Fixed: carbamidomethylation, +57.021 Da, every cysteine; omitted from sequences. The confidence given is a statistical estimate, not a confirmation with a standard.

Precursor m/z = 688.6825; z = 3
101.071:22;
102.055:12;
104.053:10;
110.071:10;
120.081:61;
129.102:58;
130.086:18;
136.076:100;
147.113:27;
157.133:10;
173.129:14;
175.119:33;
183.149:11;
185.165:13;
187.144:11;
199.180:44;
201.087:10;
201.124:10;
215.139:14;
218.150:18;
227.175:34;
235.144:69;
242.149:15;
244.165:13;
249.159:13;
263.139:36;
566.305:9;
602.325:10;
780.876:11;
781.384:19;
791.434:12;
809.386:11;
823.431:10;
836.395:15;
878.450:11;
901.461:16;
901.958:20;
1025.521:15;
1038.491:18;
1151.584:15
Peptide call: VYLQN(+0.98)EYKFSPTDFLAK
Reliability: favoured
Runners-up: VYLQ(+0.98)NEYKFSPTDFLAK [outside chance]
Positional isomers that this scan does not fully resolve.
Measured neutral mass: 2063.026 Da
Fragment assignments, assuming the first: 147.113: y1; 218.150: y2; 791.434: y7; 878.450: y8; 1025.521: y9; 780.876: y13++; 901.461: y15++; 263.139: b2; 129.102: y1-H2O; 130.086: y1-NH3; 201.124: y2-NH3; 836.395: y14-NH3++; 235.144: a2; 242.149: internal-LQ; 101.071: imm Q; 102.055: imm E; 120.081: imm F; 136.076: imm Y; 781.384: y13++ isotope; 901.958: y15++ isotope

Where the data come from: The sample comes from Homo sapiens. Sample conditions: strain: primary erythroid progenitor (CFU-E) cells; material: whole cell lysate; clinical group: healthy donor; treatment: unstimulated, growth factor deprived; method: label-free LC-MS/MS, Q Exactive. Proteolytic enzyme: trypsin. Fragmentation type: HCD.